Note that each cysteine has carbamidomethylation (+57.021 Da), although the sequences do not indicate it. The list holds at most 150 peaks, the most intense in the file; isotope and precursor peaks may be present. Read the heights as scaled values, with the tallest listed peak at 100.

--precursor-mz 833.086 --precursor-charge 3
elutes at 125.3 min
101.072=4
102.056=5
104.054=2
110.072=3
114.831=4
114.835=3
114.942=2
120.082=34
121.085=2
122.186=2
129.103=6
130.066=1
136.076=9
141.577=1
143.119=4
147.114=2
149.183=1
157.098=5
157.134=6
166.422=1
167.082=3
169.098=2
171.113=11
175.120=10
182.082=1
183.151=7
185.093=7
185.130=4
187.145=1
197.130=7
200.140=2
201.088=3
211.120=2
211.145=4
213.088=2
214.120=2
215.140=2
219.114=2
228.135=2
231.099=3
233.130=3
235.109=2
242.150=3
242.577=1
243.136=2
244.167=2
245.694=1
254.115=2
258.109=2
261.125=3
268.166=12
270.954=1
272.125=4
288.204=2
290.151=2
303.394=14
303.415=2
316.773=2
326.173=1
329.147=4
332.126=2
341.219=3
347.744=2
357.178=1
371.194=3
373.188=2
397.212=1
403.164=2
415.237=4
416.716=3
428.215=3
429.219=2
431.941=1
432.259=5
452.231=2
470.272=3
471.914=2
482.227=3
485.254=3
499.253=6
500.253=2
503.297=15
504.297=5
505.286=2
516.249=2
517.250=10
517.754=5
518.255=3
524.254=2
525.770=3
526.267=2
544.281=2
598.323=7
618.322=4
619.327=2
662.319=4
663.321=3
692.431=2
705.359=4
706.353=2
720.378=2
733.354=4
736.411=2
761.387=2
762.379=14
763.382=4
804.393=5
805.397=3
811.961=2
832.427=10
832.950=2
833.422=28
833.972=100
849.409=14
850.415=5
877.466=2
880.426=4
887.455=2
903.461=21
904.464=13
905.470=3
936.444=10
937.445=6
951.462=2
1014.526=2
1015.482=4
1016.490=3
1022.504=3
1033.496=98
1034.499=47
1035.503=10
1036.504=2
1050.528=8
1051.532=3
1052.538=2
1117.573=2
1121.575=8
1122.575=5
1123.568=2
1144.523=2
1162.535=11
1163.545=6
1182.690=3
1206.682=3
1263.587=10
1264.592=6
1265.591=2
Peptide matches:
1. VAAEQVYAAFALTEPSSGSDAGSIR (99%)
Chemical formula: C108H169N29O39
Calculated mass: 2496.2132 Da
Explained intensity: 63%
Backbone bonds with an ion: 21 of 24
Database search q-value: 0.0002
Identified fragments: 101.07: immonium Q; 102.06: immonium E; 120.08: immonium F; 121.09: immonium F isotope; 136.08: immonium Y; 143.12: a2; 157.10: int(PS-CO); 157.13: int(AL-CO); 167.08: int(PS-H2O); 171.11: b2; 175.12: y1; 185.09: int(PS); 185.13: int(AL); 187.15: int(LT-CO); 197.13: int(LT-H2O); 200.14: int(QV-CO); 201.09: int(AE); 213.09: int(TE-H2O); 215.14: int(LT); 219.11: int(AF); 228.14: int(QV); 231.10: int(TE); 235.11: int(YA); 242.15: b3; 254.12: int(AAE-H2O); 258.11: int(EQ); 272.13: int(AAE); 288.20: y2; 290.15: int(AAF); 329.15: int(AEQ); 357.18: int(EQV); 371.19: b4; 415.24: y4-NH3; 428.22: int(AEQV); 432.26: y4; 482.23: b5-NH3; 499.25: b5; 500.25: b5 isotope; 503.30: y5; 504.30: y5 isotope; 517.25: y11(2+); 517.75: y11(2+) isotope; 518.26: y11(2+) 2nd isotope; 598.32: b6; 618.32: y6; 619.33: y6 isotope; 705.36: y7; 761.39: b7; 762.38: y8; 763.38: y8 isotope; 849.41: y9; 850.42: y9 isotope; 903.46: b9; 904.46: b9 isotope; 905.47: b9 2nd isotope; 936.44: y10; 937.45: y10 isotope; 1015.48: y11-H2O; 1016.49: y11-H2O isotope; 1033.50: y11; 1034.50: y11 isotope; 1035.50: y11 2nd isotope; 1036.50: y11 3rd isotope; 1050.53: b10; 1051.53: b10 isotope; 1052.54: b10 2nd isotope; 1121.58: b11; 1122.58: b11 isotope; 1144.52: y12-H2O; 1162.54: y12; 1163.55: y12 isotope; 1263.59: y13; 1264.59: y13 isotope; 1265.59: y13 2nd isotope

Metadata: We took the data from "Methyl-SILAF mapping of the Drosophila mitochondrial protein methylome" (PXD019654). The biological source of the sample is Drosophila melanogaster. The study maps mitochondrial protein methylation in Drosophila larvae using stable isotope labelling of amino acids in flies (methyl-SILAF) on holidic food. These runs appear to test whether folate species contribute methyl groups to proteins: larvae were fed heavy-labelled serine and total lysates were compared with a background run. Digest: trypsin. The technique used to fragment the peptides was HCD.